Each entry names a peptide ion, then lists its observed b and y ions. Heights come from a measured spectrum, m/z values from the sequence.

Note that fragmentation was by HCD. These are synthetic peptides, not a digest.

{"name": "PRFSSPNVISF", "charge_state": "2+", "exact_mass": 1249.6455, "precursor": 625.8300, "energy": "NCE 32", "productMz": [166.086, 253.118, 254.161, 336.677, 366.202, 393.698, 443.233, 488.262, 499.775, 543.291, 575.294, 786.389, 885.458, 998.542, 1085.574], "RelativeIntensity": [23, 43, 2, 14, 2, 51, 29, 2, 2, 3, 16, 100, 86, 28, 3], "annotation": ["y1", "y2", "b2", "b6^2", "y3", "b7^2", "b8^2", "b4", "b9^2", "b10^2", "b5", "b7", "b8", "b9", "b10"]}

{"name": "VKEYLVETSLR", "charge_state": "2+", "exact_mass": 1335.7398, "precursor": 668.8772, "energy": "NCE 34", "productMz": [175.119, 228.171, 288.203, 357.213, 375.235, 476.283, 520.277, 605.325, 619.343, 633.361, 704.394, 732.429, 817.478, 962.519, 980.541, 1109.584, 1237.679], "RelativeIntensity": [10, 19, 2, 18, 4, 16, 3, 24, 17, 4, 45, 2, 40, 1, 61, 100, 4], "annotation": ["y1", "b2", "y2", "b3", "y3", "y4", "b4", "y5", "y10^2", "b5", "y6", "b6", "y7", "b8", "y8", "y9", "y10"]}

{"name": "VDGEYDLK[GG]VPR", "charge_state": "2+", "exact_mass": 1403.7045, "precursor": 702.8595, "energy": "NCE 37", "productMz": [175.119, 215.103, 272.124, 272.172, 363.735, 371.240, 401.167, 613.378, 679.257, 726.462, 841.489, 1004.552, 1034.479, 1133.595, 1190.616, 1305.643], "RelativeIntensity": [21, 38, 34, 86, 4, 48, 10, 65, 3, 99, 100, 94, 2, 13, 42, 28], "annotation": ["y1", "b2", "b3", "y2", "y5^2", "y3", "b4", "y4", "b6", "y5", "y6", "y7", "b8", "y8", "y9", "y10"]}

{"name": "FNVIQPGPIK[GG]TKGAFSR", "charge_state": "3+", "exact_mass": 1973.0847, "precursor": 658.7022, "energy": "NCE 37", "productMz": [175.119, 262.119, 333.190, 361.187, 409.219, 474.271, 480.257, 504.783, 537.278, 561.325, 609.851, 638.362, 665.373, 686.888, 766.421, 900.494, 1008.559, 1121.643, 1218.695, 1275.717, 1372.770], "RelativeIntensity": [9, 100, 3, 31, 5, 2, 4, 10, 23, 5, 28, 22, 15, 46, 34, 1, 21, 5, 5, 9, 12], "annotation": ["y1", "b2", "y6^2", "b3", "y3", "b4", "y4", "y8^2", "y5", "y9^2", "y10^2", "y11^2", "y6", "y12^2", "y7", "b16^2", "y8", "y9", "y10", "y11", "y12"]}

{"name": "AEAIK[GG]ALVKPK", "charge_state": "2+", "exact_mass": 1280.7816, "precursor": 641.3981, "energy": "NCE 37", "productMz": [147.113, 201.087, 244.166, 272.124, 314.177, 328.229, 372.261, 385.208, 449.298, 471.329, 505.840, 541.358, 584.413, 605.880, 627.346, 655.450, 698.383, 897.588, 910.536, 1010.672, 1081.709], "RelativeIntensity": [25, 78, 100, 79, 14, 8, 41, 7, 13, 15, 11, 7, 15, 6, 4, 51, 3, 47, 4, 13, 13], "annotation": ["y1", "b2", "y2", "b3", "b5^2", "y6^2", "y3", "b4", "y7^2", "y4", "y8^2", "y9^2", "y5", "y10^2", "b5", "y6", "b6", "y7", "b8", "y8", "y9"]}

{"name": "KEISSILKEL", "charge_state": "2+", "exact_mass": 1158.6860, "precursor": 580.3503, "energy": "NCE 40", "productMz": [132.102, 258.145, 261.145, 371.229, 389.239, 458.261, 502.324, 514.803, 545.293, 658.377, 771.461, 789.472, 902.556], "RelativeIntensity": [35, 59, 12, 88, 94, 18, 24, 12, 35, 100, 71, 18, 12], "annotation": ["y1", "b2", "y2", "b3", "y3", "b4", "y4", "b9^2", "b5", "b6", "b7", "y7", "y8"]}

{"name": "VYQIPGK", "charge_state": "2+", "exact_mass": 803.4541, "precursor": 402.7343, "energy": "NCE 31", "productMz": [147.113, 204.134, 263.139, 301.187, 391.198, 414.271, 542.330, 705.393], "RelativeIntensity": [10, 11, 5, 100, 4, 12, 7, 10], "annotation": ["y1", "y2", "b2", "y3", "b3", "y4", "y5", "y6"]}

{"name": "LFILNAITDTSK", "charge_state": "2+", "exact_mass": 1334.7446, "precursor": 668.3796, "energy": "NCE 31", "productMz": [147.113, 234.145, 261.160, 335.193, 374.244, 450.219, 487.328, 538.303, 551.267, 664.351, 672.408, 735.388, 849.431, 962.515, 1075.599, 1222.668], "RelativeIntensity": [2, 3, 100, 9, 31, 8, 2, 1, 26, 23, 3, 23, 60, 58, 38, 4], "annotation": ["y1", "y2", "b2", "y3", "b3", "y4", "b4", "y10^2", "y5", "y6", "b6", "y7", "y8", "y9", "y10", "y11"]}

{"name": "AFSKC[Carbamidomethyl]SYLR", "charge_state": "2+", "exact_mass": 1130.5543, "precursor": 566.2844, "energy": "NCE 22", "productMz": [175.119, 219.113, 288.203, 306.145, 413.716, 434.240, 457.232, 530.766, 538.298, 594.270, 698.329, 826.424, 913.456, 957.450], "RelativeIntensity": [16, 19, 2, 6, 19, 6, 100, 28, 17, 5, 62, 13, 43, 8], "annotation": ["y1", "b2", "y2", "b3", "y6^2", "b4", "y7^2", "y8^2", "y4", "b5", "y5", "y6", "y7", "b8"]}

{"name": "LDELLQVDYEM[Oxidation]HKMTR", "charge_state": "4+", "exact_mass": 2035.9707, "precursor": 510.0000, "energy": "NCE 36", "productMz": [175.119, 229.118, 276.167, 336.684, 358.161, 407.207, 410.202, 471.245, 474.723, 535.302, 556.255, 584.329, 613.768, 663.302, 672.361, 819.396, 948.439], "RelativeIntensity": [23, 46, 15, 9, 100, 35, 12, 52, 8, 39, 31, 12, 42, 27, 41, 12, 9], "annotation": ["y1", "b2", "y2", "y5^2", "b3", "y3", "y6^2", "b4", "y7^2", "y4", "y8^2", "b5", "y9^2", "y10^2", "y5", "y6", "y7"]}